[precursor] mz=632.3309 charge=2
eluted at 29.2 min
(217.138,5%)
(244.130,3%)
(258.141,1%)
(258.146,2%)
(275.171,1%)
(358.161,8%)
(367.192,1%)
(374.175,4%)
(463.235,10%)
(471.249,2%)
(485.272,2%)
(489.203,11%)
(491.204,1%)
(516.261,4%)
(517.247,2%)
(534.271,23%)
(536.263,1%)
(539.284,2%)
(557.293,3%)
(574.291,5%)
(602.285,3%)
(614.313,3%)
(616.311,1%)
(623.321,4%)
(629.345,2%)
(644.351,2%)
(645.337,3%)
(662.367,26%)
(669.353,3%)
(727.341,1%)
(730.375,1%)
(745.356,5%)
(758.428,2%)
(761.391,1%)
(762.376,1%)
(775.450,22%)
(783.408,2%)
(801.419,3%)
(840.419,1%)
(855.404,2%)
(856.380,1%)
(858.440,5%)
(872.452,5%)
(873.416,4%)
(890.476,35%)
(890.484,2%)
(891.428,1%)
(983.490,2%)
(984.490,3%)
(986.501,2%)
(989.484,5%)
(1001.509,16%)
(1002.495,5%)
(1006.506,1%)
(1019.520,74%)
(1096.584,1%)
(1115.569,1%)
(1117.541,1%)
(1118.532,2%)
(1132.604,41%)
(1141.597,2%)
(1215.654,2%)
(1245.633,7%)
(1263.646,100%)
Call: MLEDLKAGMQK
Confidence: 99%
PTMs: none; Mass error: +8.7 ppm; Share of listed intensity explained: 85%; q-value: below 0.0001
Marked peaks:
(217.138,5%) [a(2)]
(244.130,3%) [unassigned]
(258.141,1%) [unassigned]
(258.146,2%) [y(2)-NH3]
(275.171,1%) [y(2)]
(358.161,8%) [internal-LED]
(367.192,1%) [unassigned]
(374.175,4%) [b(3)]
(463.235,10%) [y(4)]
(471.249,2%) [internal-LEDL]
(485.272,2%) [unassigned]
(489.203,11%) [b(4)]
(491.204,1%) [unassigned]
(516.261,4%) [unassigned]
(517.247,2%) [y(5)-NH3]
(534.271,23%) [y(5)]
(536.263,1%) [unassigned]
(539.284,2%) [unassigned]
(557.293,3%) [unassigned]
(574.291,5%) [a(5)]
(602.285,3%) [b(5)]
(614.313,3%) [unassigned]
(616.311,1%) [unassigned]
(623.321,4%) [precursor-H2O^2]
(629.345,2%) [unassigned]
(644.351,2%) [unassigned]
(645.337,3%) [y(6)-NH3]
(662.367,26%) [y(6)]
(669.353,3%) [unassigned]
(727.341,1%) [unassigned]
(730.375,1%) [b(6)]
(745.356,5%) [unassigned]
(758.428,2%) [y(7)-NH3]
(761.391,1%) [unassigned]
(762.376,1%) [unassigned]
(775.450,22%) [y(7)]
(783.408,2%) [b(7)-H2O]
(801.419,3%) [b(7)]
(840.419,1%) [unassigned]
(855.404,2%) [unassigned]
(856.380,1%) [unassigned]
(858.440,5%) [b(8)]
(872.452,5%) [unassigned]
(873.416,4%) [unassigned]
(890.476,35%) [y(8)]
(890.484,2%) [unassigned]
(891.428,1%) [unassigned]
(983.490,2%) [unassigned]
(984.490,3%) [unassigned]
(986.501,2%) [unassigned]
(989.484,5%) [b(9)]
(1001.509,16%) [y(9)-H2O]
(1002.495,5%) [y(9)-NH3]
(1006.506,1%) [unassigned]
(1019.520,74%) [y(9)]
(1096.584,1%) [unassigned]
(1115.569,1%) [y(10)-NH3]
(1117.541,1%) [b(10)]
(1118.532,2%) [unassigned]
(1132.604,41%) [y(10)]
(1141.597,2%) [unassigned]
(1215.654,2%) [unassigned]
(1245.633,7%) [unassigned]
(1263.646,100%) [precursor]

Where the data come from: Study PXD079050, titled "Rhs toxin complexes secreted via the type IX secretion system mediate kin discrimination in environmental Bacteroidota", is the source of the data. Taxon: Chryseobacterium nematophagum. Sample details: material: culture supernatant (secreted proteins); genotype: wild type; time: overnight culture; extract: TCA precipitation. Digestion was done with trypsin. The peptides were measured on timsTOF HT.